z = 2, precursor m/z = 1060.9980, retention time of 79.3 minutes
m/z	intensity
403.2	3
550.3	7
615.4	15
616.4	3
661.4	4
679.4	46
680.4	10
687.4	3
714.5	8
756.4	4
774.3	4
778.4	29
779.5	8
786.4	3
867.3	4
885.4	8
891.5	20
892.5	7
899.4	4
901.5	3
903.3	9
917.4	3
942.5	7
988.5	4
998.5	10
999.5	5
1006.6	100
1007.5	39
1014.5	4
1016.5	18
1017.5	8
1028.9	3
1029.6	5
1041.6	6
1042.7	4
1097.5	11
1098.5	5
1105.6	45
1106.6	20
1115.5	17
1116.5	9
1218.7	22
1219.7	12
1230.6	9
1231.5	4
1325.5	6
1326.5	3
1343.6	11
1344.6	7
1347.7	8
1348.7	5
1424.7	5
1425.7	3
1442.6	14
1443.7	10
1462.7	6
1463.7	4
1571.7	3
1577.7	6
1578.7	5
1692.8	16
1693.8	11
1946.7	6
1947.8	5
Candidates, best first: {"TDLVDDDELVDLVEM[+15.9949]EVR": 0.99}
Mods: oxidation on M15 | Bond coverage: 12 of 17 | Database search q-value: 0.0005 | Measured neutral mass: 2119.981 Da
Assigned peaks: {"403.2": "y3", "550.3": "y4", "661.4": "y5-H2O", "679.4": "y5", "680.4": "y5 isotope", "756.4": "b7-H2O", "774.3": "b7", "778.4": "y6", "779.5": "y6 isotope", "885.4": "b8-H2O", "891.5": "y7", "892.5": "y7 isotope", "903.3": "b8", "998.5": "b9-H2O", "1006.6": "y8", "1007.5": "y8 isotope", "1016.5": "b9", "1017.5": "b9 isotope", "1097.5": "b10-H2O", "1105.6": "y9", "1106.6": "y9 isotope", "1115.5": "b10", "1116.5": "b10 isotope", "1218.7": "y10", "1219.7": "y10 isotope", "1230.6": "b11", "1231.5": "b11 isotope", "1325.5": "b12-H2O", "1326.5": "b12-H2O isotope", "1343.6": "b12", "1344.6": "b12 isotope", "1347.7": "y11", "1348.7": "y11 isotope", "1424.7": "b13-H2O", "1425.7": "b13-H2O isotope", "1442.6": "b13", "1443.7": "b13 isotope", "1462.7": "y12", "1463.7": "y12 isotope", "1571.7": "b14", "1577.7": "y13", "1578.7": "y13 isotope", "1692.8": "y14", "1693.8": "y14 isotope"}

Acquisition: For digestion, trypsin was used. Fragmentation was carried out by CID, with LTQ Orbitrap Velos as the instrument. The fragment scans are low resolution (about ±0.5 m/z).